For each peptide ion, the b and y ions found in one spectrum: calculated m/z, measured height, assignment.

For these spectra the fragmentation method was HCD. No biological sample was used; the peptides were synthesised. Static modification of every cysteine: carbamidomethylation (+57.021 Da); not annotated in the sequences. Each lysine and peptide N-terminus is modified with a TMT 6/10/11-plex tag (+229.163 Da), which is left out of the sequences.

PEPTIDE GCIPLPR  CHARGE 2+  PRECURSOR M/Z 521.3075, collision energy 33
175.119:0.38 [y1]  272.172:0.25 [y2]  287.192:0.06 [b1]  447.222:0.31 [b2]  482.309:0.31 [y4]  560.306:1.00 [b3]  657.359:0.06 [b4]  770.443:0.62 [b5]

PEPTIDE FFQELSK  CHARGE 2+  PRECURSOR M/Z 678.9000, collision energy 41
376.276:0.57 [y1]  377.239:1.00 [b1]  463.308:0.72 [y2]  524.307:0.54 [b2]  576.392:0.53 [y3]  652.366:0.54 [b3]  705.434:0.39 [y4]  781.408:0.89 [b4]  833.493:0.24 [y5]  894.492:0.32 [b5]
980.561:0.46 [y6]  981.524:0.19 [b6]

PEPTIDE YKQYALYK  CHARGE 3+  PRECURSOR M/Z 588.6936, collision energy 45
375.749:0.15 [b2^2]  376.276:1.00 [y1]  393.234:0.24 [b1]  439.779:0.42 [b3^2]  521.310:0.49 [b4^2]  539.339:0.51 [y2]  556.829:0.32 [b5^2]  613.371:0.10 [b6^2]  652.423:0.23 [y3]  723.460:0.26 [y4]
878.550:0.15 [b3]  886.524:0.25 [y5]  1041.613:0.14 [b4]  1112.651:0.09 [b5]

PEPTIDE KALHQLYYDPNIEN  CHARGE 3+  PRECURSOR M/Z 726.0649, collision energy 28
133.061:0.07 [y1]  262.103:0.09 [y2]  375.187:0.02 [y3]  454.808:0.03 [b4^2]  518.837:0.10 [b5^2]  575.379:0.15 [b6^2]  586.283:0.03 [y5]  656.911:0.20 [b7^2]  738.442:0.18 [b8^2]  771.549:0.01 [b3]
795.956:1.00 [b9^2]  844.482:0.04 [b10^2]  901.504:0.57 [b11^2]  908.608:0.01 [b4]  958.046:0.11 [b12^2]  1022.567:0.03 [b13^2]

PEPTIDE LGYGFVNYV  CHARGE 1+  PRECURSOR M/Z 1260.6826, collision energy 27
281.150:0.01 [y2]  343.254:0.29 [b1]  395.193:0.03 [y3]  400.276:0.18 [b2]  494.261:0.01 [y4]  563.339:0.43 [b3]  620.361:0.28 [b4]  767.429:0.80 [b5]  861.414:0.02 [y7]  866.497:1.00 [b6]
918.436:0.10 [y8]  980.540:0.73 [b7]  1143.604:0.64 [b8]

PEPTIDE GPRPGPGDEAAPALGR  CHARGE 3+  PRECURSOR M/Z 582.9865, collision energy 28
175.119:0.19 [y1]  232.140:0.02 [y2]  257.161:0.09 [y5^2]  270.676:0.18 [b3^2]  287.192:0.04 [b1]  292.679:0.02 [y6^2]  328.198:0.05 [y7^2]  347.714:0.06 [b5^2]  424.751:0.03 [b7^2]  482.264:1.00 [b8^2]
513.314:0.26 [y5]  527.270:0.08 [y11^2]  540.346:0.04 [b3]  546.785:0.24 [b9^2]  584.352:0.12 [y6]  604.307:0.19 [y13^2]  617.823:0.46 [b11^2]  655.389:0.20 [y7]  701.867:0.31 [b13^2]  730.884:0.03 [y15^2]
758.409:0.15 [b14^2]  784.431:0.38 [y8]  786.920:0.14 [b15^2]  956.480:0.03 [y10]  1207.607:0.05 [y13]

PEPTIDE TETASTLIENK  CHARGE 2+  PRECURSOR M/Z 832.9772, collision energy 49
331.218:0.70 [b1]  376.276:0.34 [y1]  460.260:1.00 [b2]  490.319:0.25 [y2]  561.308:0.71 [b3]  619.361:0.14 [y3]  632.345:0.46 [b4]  719.377:0.48 [b5]  732.445:0.06 [y4]  820.425:0.19 [b6]
845.529:0.03 [y5]  933.509:0.06 [b7]  1046.593:0.03 [b8]

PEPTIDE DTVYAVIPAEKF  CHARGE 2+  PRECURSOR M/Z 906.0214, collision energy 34
345.197:0.27 [b1]  446.245:0.30 [b2]  523.344:0.22 [y2]  545.313:0.39 [b3]  652.387:0.09 [y3]  708.377:0.31 [b4]  723.424:0.03 [y4]  779.414:0.49 [b5]  820.477:1.00 [y5]  823.482:0.09 [b11^2]
878.482:0.53 [b6]  933.561:0.21 [y6]  991.566:0.30 [b7]  1032.629:0.09 [y7]  1103.666:0.10 [y8]  1266.729:0.09 [y9]  1288.699:0.01 [b10]  1365.798:0.02 [y10]  1466.846:0.02 [y11]

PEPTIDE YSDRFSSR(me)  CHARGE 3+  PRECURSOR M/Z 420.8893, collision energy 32
189.135:0.19 [y1]  255.637:0.03 [y4^2]  276.167:0.09 [y2]  333.688:1.00 [y5^2]  363.199:0.38 [y3]  376.200:0.16 [b4^2]  391.201:0.04 [y6^2]  393.234:0.13 [b1]  434.717:0.14 [y7^2]  480.266:0.15 [b2]
493.251:0.05 [b6^2]  510.267:0.28 [y4]  536.767:0.07 [b7^2]  595.292:0.52 [b3]

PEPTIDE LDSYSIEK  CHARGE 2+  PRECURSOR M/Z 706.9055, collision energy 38
343.254:0.44 [b1]  376.276:0.72 [y1]  458.281:1.00 [b2]  505.318:0.40 [y2]  545.313:0.27 [b3]  618.402:0.15 [y3]  705.434:0.25 [y4]  708.377:0.19 [b4]  795.409:0.30 [b5]  868.498:0.08 [y5]
908.493:0.10 [b6]  955.530:0.25 [y6]  1037.535:0.14 [b7]  1070.557:0.14 [y7]

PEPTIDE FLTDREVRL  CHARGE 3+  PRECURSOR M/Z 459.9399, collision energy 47
132.102:0.03 [y1]  288.203:0.07 [y2]  336.711:0.05 [y5^2]  377.239:1.00 [b1]  387.271:0.23 [y3]  431.753:0.13 [b5^2]  444.749:0.08 [y7^2]  490.323:0.26 [b2]  496.274:0.06 [b6^2]  501.291:0.02 [y8^2]
516.314:0.09 [y4]  591.370:0.04 [b3]  706.397:0.11 [b4]